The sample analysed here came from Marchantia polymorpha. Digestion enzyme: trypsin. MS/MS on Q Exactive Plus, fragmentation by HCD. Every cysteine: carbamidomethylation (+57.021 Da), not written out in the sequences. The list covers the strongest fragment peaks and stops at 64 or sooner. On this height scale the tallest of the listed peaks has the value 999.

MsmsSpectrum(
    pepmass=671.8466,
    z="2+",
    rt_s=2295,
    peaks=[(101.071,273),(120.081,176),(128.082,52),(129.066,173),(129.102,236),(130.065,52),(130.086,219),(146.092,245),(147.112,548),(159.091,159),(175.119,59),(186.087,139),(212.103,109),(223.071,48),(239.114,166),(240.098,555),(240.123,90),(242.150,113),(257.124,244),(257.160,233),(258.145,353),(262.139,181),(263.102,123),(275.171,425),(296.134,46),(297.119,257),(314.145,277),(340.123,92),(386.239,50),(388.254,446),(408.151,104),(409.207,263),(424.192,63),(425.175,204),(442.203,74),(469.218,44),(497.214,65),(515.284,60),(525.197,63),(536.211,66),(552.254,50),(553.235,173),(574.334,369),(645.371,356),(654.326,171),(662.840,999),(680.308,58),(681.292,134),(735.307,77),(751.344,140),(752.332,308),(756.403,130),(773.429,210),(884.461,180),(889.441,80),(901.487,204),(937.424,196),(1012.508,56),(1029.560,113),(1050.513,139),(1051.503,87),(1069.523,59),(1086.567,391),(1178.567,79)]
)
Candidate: QQGQQQAWLQK (99%)
Molecular formula: C58H91N19O18
Calculated mass: 1341.6789 Da
Matched intensity: 77%
Observed mass: 1341.679 Da
Annotated peaks:
* 147.11 = y1
* 275.17 = y2
* 388.25 = y3
* 574.33 = y4
* 645.37 = y5
* 773.43 = y6
* 901.49 = y7
* 1086.57 = y9
* 257.12 = b2
* 314.15 = b3
* 442.20 = b4
* 129.10 = y1-H2O
* 130.09 = y1-NH3
* 257.16 = y2-H2O
* 258.15 = y2-NH3
* 756.40 = y6-NH3
* 884.46 = y7-NH3
* 239.11 = b2-H2O
* 240.10 = b2-NH3
* 296.13 = b3-H2O
* 297.12 = b3-NH3
* 424.19 = b4-H2O
* 425.18 = b4-NH3
* 552.25 = b5-H2O
* 553.24 = b5-NH3
* 680.31 = b6-H2O
* 681.29 = b6-NH3
* 751.34 = b7-H2O
* 752.33 = b7-NH3
* 937.42 = b8-H2O
* 1050.51 = b9-H2O
* 1178.57 = b10-H2O
* 101.07 = a1
* 662.84 = precursor-H2O++
* 186.09 = internal-QG
* 242.15 = internal-LQ
* 159.09 = imm. W